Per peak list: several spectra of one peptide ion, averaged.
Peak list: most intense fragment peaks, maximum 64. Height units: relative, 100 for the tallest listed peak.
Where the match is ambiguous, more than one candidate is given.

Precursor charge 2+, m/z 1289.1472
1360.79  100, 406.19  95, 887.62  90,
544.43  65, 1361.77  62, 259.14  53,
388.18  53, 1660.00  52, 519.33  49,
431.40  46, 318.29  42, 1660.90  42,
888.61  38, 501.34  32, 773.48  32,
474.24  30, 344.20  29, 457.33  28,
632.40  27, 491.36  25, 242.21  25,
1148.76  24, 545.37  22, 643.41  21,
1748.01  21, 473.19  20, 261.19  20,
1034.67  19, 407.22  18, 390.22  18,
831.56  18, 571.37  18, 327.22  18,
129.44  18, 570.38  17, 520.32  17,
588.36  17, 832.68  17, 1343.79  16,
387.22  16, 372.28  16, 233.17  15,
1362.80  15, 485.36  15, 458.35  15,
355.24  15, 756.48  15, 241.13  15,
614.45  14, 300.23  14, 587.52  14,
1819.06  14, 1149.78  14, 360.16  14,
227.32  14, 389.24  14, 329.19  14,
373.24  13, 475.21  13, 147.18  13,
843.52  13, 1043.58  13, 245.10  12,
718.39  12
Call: EEFLIQASPSDPDNFPFVLLGNK
Confidence: firm, 99%
Alternative assignments: nothing close
Modifications: none
Calculated monoisotopic mass: 2576.2799 Da
Intensity explained: 66%
Explained peaks: 147.18 (y1), 261.19 (y2), 318.29 (y3), 431.40 (y4), 544.43 (y5), 643.41 (y6), 887.62 (y8), 1034.67 (y9), 1148.76 (y10), 1360.79 (y12), 1660.00 (y15), 259.14 (b2), 406.19 (b3), 519.33 (b4), 632.40 (b5), 831.56 (b7), 300.23 (y3-H2O), 1343.79 (y12-NH3), 241.13 (b2-H2O), 388.18 (b3-H2O), 501.34 (b4-H2O), 614.45 (b5-H2O), 491.36 (a4), 389.24 (b3-H2O iso1), 407.22 (b3 iso1), 520.32 (b4 iso1), 545.37 (y5 iso1), 888.61 (y8 iso1), 1149.78 (y10 iso1), 1361.77 (y12 iso1), 1660.90 (y15 iso1)

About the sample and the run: Sample from Zea mays. Frag. method: HCD. Fragments were measured at unit resolution, so match them within 0.5 m/z.